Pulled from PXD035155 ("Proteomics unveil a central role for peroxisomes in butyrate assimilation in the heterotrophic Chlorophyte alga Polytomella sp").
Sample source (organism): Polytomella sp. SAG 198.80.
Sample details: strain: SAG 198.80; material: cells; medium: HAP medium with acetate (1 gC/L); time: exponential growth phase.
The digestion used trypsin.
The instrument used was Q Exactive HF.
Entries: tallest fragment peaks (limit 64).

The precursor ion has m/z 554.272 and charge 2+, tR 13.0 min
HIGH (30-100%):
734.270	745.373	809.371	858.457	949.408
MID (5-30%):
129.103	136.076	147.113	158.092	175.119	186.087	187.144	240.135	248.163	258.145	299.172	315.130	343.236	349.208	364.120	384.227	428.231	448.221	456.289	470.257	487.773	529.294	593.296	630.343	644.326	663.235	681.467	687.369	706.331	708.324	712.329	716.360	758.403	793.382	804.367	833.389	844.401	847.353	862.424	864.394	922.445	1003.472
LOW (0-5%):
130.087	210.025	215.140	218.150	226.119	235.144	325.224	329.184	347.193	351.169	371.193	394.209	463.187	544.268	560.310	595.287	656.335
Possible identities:
  NAITDM[Oxidation]VEAK (99%)
Molecular formula: C45H78N12O18S
Monoisotopic mass: 1106.5278 Da
Share of listed intensity explained: 35%
Bonds covered: 7 of 9
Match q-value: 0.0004
Neutral mass: 1106.529 Da
Stretches of unproven order: N1-A2, M6-V7
Assigned peaks:
129.10	y1-H2O
130.09	y1-NH3
147.11	y1
158.09	a2
186.09	b2
218.15	y2
299.17	b3
329.18	y3-H2O
347.19	y3
364.12	internal-TDM[Oxidation]
463.19	internal-TDM[Oxidation]V
593.30	y5
644.33	y6-CH4SO
708.32	y6
745.37	y7-CH4SO
809.37	y7
858.46	y8-CH4SO